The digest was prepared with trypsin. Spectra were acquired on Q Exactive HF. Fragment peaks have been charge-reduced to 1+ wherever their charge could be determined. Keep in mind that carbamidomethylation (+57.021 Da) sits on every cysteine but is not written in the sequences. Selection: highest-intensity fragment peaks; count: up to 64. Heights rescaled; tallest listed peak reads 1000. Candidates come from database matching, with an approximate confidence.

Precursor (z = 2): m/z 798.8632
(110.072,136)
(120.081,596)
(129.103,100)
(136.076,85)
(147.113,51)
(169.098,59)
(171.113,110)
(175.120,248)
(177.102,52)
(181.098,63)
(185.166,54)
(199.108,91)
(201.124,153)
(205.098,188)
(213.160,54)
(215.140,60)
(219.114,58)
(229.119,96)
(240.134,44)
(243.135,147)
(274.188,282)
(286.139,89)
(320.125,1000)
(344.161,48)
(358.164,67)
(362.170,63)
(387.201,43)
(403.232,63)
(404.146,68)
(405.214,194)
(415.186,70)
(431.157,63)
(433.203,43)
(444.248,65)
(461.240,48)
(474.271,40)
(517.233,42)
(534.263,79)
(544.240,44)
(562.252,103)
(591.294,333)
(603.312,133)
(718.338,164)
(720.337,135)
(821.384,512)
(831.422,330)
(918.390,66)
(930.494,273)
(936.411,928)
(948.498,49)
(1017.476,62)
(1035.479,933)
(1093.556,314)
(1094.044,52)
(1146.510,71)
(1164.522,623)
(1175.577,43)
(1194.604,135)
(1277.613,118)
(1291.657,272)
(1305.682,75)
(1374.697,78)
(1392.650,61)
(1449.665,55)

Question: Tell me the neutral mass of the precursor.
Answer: 1595.712 Da, where the mass equals 2 times (m/z − 1.00728).

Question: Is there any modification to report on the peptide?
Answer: Negative.

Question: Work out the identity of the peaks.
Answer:
ion	m/z
imm. F	120.081
y1+	175.120
a2+	177.102
int DL-CO	201.124
b2+	205.098
int LE-CO	215.140
int DL	229.119
int LE	243.135
y2+	274.188
int GDL	286.139
b3+	320.125
int DLE	358.164
y3+	403.232
int GDLE	415.186
b5-H2O+	544.240
b5+	562.252
y5+	591.294
y6+	720.337
y7+	821.384
y8+	936.411
y9-H2O+	1017.476
y9+	1035.479
y10-H2O+	1146.510
y10+	1164.522
y11+	1277.613
y13+	1449.665

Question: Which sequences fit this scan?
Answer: FGDLEVDTEGMEVR, probability 99%

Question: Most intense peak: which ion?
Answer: What appears at m/z 320.125 is b3+, namely the first 3 residues (FGD), charge 1+.